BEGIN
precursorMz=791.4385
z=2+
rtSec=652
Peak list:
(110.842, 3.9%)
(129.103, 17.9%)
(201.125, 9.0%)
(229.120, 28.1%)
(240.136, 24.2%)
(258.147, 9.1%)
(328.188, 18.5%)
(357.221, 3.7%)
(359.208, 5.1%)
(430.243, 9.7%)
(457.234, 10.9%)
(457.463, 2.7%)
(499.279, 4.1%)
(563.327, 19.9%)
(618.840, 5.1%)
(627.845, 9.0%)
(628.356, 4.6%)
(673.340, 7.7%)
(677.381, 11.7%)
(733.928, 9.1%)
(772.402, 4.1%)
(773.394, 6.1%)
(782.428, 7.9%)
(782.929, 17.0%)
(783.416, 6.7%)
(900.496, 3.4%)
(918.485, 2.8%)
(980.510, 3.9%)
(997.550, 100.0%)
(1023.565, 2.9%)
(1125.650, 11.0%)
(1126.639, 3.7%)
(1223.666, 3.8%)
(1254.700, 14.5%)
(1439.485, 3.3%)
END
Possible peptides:
1. DLVEKPKVNEAPSR: firm
Modified residues: none | Formula: C68H116N20O23 | Monoisotopic mass: 1580.8522 Da | Mass error: +6.5 ppm | Bonds covered: 10 of 13 | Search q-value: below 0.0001 | Neutral mass: 1580.862 Da
Fragment annotation: [(201.125, "a2"), (229.120, "b2"), (240.136, "EK-H2O internal"), (258.147, "EK internal"), (328.188, "b3"), (359.208, "y3"), (430.243, "y4"), (457.234, "b4"), (499.279, "y9++"), (563.327, "y10++"), (618.840, "y11-H2O++"), (627.845, "y11++"), (673.340, "y6"), (677.381, "y12++"), (733.928, "y13++"), (772.402, "y7"), (782.428, "prec-H2O++"), (782.929, "prec-NH3++"), (900.496, "y8"), (980.510, "y9-NH3"), (997.550, "y9"), (1125.650, "y10"), (1223.666, "b11"), (1254.700, "y11")]

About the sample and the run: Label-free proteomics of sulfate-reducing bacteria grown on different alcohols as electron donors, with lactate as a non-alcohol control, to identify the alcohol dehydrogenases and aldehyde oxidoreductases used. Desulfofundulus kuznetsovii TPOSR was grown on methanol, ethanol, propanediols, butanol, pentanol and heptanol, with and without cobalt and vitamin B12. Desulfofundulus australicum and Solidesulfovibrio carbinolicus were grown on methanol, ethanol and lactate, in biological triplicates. Conditions of this sample: material: cells; genotype: wild type; treatment: electron donor: ethanol; dose: 20 mM; medium: sulfate basal medium with cobalt and vitamin B12; time: mid-exponential phase. The digesting enzyme was trypsin. The measurements used Orbitrap Exploris 480 as the mass spectrometer and HCD for fragmentation.